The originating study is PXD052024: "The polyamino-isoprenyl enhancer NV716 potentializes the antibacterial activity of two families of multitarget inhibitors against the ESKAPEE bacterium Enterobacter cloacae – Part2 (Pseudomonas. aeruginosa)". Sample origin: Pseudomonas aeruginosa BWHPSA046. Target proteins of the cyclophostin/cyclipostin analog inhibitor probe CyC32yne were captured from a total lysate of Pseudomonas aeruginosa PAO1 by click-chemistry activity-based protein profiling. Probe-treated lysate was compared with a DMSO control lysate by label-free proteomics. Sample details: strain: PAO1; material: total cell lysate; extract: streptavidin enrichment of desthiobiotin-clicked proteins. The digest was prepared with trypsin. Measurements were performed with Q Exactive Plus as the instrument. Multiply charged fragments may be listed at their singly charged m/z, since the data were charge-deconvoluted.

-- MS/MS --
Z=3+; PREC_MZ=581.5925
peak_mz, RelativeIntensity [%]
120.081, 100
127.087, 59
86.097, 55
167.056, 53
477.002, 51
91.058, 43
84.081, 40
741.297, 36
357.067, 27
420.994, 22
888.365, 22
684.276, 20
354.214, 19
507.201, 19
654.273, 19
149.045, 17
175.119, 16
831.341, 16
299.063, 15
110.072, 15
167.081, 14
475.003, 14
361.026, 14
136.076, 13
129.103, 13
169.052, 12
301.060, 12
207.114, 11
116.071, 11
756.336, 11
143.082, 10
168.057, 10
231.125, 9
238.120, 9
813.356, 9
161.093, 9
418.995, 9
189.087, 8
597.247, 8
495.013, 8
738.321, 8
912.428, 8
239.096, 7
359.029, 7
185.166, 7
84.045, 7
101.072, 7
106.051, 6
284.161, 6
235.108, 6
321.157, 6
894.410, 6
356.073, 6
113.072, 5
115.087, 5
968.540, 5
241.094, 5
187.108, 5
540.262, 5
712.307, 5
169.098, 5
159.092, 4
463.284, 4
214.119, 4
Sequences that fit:
1. AAM(ox)HLDTVFSFC(cam)D(cam)R - 0.50
2. AAM(ox)HLD(cam)TVFSFC(cam)DR - 0.20
These differ only in where the modification sits.
Annotation for the first candidate: y1 = 175.119 | y3 = 507.201 | y4 = 654.273 | y5 = 741.297 | y6 = 888.365 | b2 = 143.082 | b5 = 540.262 | b7 = 756.336 | b7-H2O = 738.321 | a2 = 115.087 | imm. L/I = 86.097 | imm. H = 110.072 | imm. F = 120.081